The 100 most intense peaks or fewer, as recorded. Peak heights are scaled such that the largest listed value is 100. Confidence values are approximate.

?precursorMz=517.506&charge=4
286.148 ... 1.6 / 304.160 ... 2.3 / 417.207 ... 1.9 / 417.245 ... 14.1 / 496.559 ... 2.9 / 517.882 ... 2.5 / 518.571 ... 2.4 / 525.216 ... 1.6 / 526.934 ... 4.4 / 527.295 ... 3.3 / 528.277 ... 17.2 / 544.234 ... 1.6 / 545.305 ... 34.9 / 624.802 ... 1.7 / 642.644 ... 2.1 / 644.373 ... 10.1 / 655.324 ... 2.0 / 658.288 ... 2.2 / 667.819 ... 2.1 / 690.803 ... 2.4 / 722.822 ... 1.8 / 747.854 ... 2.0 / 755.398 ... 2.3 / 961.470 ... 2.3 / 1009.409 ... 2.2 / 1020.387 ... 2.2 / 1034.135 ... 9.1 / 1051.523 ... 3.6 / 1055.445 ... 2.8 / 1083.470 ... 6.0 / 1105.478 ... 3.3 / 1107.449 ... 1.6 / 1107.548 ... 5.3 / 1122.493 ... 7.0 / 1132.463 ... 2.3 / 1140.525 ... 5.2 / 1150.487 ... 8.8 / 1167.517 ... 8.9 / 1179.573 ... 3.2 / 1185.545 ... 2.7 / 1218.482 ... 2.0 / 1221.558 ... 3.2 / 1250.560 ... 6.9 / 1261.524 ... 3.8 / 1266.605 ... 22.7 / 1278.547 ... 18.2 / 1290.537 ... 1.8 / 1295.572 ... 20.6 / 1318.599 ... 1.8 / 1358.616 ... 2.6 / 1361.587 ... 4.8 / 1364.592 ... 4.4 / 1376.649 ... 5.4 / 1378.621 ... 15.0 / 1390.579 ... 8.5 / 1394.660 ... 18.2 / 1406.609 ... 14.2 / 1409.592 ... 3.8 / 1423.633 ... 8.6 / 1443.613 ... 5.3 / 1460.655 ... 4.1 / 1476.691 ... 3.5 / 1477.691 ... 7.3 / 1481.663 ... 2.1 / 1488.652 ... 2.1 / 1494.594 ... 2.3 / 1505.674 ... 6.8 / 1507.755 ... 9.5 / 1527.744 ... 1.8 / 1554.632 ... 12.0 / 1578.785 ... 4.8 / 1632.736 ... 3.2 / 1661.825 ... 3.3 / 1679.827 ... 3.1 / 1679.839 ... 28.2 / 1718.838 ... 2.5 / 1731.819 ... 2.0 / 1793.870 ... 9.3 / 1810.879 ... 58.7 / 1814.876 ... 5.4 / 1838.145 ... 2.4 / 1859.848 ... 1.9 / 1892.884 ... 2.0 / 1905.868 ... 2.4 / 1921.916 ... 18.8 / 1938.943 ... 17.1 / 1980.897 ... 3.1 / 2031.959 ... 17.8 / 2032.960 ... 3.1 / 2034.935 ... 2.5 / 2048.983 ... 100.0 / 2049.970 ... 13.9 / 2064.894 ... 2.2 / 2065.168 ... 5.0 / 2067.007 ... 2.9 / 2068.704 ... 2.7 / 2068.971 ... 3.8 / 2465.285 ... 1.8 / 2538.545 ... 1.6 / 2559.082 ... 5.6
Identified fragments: no ion series assigned
Interpretation: unknown

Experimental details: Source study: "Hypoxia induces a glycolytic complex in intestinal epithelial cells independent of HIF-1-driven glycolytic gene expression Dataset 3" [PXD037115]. Source organism: Homo sapiens. The study asks how hypoxia promotes glycolysis beyond HIF-1-driven transcription of glycolytic enzymes. Rate-limiting glycolytic enzymes were immunoprecipitated from Caco-2 intestinal epithelial cells kept in normoxia or hypoxia (1% O2), and their interactomes were analysed by mass spectrometry. The sample was digested using trypsin. Measured on Q Exactive. These are deconvoluted peaks, so an ion of higher charge, the precursor included, can appear at its 1+ m/z.